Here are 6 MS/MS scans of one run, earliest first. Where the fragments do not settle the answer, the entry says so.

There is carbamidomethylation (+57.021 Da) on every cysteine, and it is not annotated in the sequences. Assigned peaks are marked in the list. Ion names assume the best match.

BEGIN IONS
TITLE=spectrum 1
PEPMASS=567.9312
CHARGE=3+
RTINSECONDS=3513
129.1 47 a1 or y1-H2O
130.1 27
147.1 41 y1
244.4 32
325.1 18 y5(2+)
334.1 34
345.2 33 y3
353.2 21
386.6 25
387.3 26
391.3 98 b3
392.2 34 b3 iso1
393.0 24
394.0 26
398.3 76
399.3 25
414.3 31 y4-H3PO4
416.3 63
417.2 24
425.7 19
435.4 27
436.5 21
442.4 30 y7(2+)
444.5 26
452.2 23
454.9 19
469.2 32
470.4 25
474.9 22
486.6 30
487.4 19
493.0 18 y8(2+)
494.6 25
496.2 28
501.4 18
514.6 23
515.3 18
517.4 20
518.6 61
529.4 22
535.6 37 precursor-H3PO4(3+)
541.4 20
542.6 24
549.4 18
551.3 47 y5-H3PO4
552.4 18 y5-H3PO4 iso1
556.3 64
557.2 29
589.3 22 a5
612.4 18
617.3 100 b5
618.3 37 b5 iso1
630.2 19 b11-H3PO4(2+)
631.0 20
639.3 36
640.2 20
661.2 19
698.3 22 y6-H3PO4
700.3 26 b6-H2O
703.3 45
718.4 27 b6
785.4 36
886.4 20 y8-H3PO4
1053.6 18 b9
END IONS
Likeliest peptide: RYAPETTSFHS(+79.97)PTK (95%)
Chemical formula: C72H109N20O26P
Precursor error: +9.3 ppm
Intensity explained: 38%
Bond coverage: 7 of 13
Protein's organism: Saccharomyces cerevisiae
Stretches of unproven order: R1-A3, P4-E5, S8-F9, H10-S11, P12-T13

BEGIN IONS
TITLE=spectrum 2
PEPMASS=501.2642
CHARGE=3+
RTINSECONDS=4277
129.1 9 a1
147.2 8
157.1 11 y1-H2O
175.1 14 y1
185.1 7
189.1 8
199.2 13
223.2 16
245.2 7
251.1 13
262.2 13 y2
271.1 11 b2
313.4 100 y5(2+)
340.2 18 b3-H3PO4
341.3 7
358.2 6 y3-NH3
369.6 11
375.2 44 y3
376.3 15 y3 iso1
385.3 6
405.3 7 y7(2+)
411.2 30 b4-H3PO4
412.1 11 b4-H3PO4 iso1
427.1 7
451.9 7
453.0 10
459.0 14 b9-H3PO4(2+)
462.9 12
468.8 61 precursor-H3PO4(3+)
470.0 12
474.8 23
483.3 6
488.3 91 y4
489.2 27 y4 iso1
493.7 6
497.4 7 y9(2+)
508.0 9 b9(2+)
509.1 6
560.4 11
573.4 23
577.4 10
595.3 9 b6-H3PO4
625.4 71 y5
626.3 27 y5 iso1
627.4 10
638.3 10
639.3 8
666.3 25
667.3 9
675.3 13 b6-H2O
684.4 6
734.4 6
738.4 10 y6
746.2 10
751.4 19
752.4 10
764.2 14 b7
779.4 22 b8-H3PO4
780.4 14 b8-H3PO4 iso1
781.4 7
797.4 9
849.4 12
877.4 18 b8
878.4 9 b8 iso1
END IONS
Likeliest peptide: RNS(+79.97)APSAIHIISR (90%); alternatively RNSAPS(+79.97)AIHIISR (10%)
These differ only in where the modification sits.
Chemical formula: C60H105N22O21P
Precursor error: +9.7 ppm
Intensity explained: 66%
Bond coverage: 9 of 12
Protein's organism: Saccharomyces cerevisiae
Stretches of unproven order: R1-N2, S3-A4, P5-S6

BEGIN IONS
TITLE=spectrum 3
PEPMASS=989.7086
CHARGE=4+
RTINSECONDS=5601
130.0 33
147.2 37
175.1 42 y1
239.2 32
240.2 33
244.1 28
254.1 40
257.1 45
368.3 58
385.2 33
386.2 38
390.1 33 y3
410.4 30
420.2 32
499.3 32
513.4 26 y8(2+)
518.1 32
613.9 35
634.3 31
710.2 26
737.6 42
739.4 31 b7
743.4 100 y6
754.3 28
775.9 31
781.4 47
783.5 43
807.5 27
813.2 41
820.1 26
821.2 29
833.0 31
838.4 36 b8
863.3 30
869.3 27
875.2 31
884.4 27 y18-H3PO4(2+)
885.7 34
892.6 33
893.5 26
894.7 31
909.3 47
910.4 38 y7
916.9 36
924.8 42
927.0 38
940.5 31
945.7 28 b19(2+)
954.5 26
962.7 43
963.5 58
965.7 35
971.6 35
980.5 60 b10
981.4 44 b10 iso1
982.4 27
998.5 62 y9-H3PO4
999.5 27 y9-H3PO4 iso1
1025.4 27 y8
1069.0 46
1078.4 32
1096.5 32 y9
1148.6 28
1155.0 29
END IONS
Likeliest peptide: QTAVTHTVAAPSSM(+15.99)GSNFSSIPSSAPSSGVADS(+79.97)PQQSQR (90%)
Chemical formula: C159H256N49O65PS
Precursor error: +9.1 ppm
Intensity explained: 26%
Bond coverage: 10 of 38
Protein's organism: Saccharomyces cerevisiae
Stretches of unproven order: Q1-T7, P11-S19, S20-V30, P34-Q36, S37-Q38

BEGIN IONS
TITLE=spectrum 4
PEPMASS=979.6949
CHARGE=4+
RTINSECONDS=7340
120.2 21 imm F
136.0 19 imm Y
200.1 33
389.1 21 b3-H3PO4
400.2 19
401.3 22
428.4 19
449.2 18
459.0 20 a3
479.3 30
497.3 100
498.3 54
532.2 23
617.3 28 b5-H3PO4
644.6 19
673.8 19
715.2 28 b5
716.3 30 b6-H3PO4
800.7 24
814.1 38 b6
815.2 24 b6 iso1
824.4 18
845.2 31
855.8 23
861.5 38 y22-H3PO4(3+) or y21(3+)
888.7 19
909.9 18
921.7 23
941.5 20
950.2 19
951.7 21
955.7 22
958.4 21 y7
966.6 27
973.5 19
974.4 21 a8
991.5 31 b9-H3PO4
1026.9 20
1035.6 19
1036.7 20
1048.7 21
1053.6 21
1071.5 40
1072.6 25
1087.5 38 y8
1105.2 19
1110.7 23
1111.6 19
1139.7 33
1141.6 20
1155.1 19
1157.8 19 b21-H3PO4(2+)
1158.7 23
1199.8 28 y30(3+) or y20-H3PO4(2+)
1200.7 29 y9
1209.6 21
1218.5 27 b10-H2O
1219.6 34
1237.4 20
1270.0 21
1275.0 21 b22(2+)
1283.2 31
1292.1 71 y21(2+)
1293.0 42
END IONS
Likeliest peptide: RYS(+79.97)EVVTSSFPSMTDSRNSISHS(+79.97)IEFWNLNHK (20%); alternatively RYS(+79.97)EVVTSSFPSMTDSRNS(+79.97)ISHSIEFWNLNHK (15%); alternatively RYS(+79.97)EVVTSSFPSMTDSRNSIS(+79.97)HSIEFWNLNHK (15%); alternatively RYS(+79.97)EVVTSSFPSMTDS(+79.97)RNSISHSIEFWNLNHK (10%); alternatively something else (40%)
These differ only in where the modification sits.

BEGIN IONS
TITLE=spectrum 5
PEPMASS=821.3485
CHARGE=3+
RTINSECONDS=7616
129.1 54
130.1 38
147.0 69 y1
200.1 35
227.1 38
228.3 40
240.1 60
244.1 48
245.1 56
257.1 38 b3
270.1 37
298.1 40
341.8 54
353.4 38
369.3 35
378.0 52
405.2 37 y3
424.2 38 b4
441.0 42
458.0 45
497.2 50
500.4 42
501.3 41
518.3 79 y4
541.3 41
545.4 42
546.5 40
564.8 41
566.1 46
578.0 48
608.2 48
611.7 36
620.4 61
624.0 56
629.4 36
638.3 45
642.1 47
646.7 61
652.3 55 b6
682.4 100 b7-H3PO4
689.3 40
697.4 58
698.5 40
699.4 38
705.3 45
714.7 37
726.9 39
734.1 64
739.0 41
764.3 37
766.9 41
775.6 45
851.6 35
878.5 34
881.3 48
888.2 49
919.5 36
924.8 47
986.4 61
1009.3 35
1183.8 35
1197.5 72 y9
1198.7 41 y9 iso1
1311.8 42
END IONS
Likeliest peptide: ANAS(+79.97)DIQDEQLDCFEQLEEK (99%)
Chemical formula: C98H153N26O44PS
Precursor error: +9.9 ppm
Intensity explained: 18%
Bond coverage: 7 of 19
Protein's organism: Saccharomyces cerevisiae
Stretches of unproven order: A1-A3, D5-I6, Q7-L11, D12-Q16

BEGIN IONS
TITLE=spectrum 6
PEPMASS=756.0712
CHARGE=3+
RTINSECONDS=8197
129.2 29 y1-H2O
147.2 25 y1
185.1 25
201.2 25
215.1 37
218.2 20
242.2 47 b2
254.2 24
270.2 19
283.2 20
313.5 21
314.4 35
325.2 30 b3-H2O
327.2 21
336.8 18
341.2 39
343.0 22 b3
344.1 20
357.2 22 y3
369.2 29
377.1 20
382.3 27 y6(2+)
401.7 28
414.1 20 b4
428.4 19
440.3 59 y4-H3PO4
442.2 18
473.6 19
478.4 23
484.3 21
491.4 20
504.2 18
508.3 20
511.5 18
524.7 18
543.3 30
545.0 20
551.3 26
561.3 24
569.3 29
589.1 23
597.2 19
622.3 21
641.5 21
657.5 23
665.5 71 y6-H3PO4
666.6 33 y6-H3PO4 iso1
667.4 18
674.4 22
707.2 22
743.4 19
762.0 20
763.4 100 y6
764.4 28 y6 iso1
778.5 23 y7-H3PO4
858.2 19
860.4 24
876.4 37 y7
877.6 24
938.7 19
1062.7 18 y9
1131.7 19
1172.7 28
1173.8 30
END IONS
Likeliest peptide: LQTAMSLGTVTTSVLPQT(+79.97)PLK (99%)
Chemical formula: C96H169N24O34PS
Precursor error: +10.0 ppm
Intensity explained: 35%
Bond coverage: 8 of 20
Protein's organism: Saccharomyces cerevisiae
Stretches of unproven order: L1-Q2, M5-T12, S13-V14, P16-T18, P19-L20

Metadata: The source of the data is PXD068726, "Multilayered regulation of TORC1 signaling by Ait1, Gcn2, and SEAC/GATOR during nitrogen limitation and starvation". The sample was prepared from Saccharomyces cerevisiae. The sample was digested using trypsin. Recorded on Orbitrap Fusion Lumos. The fragment scans are low resolution (about ±0.5 m/z).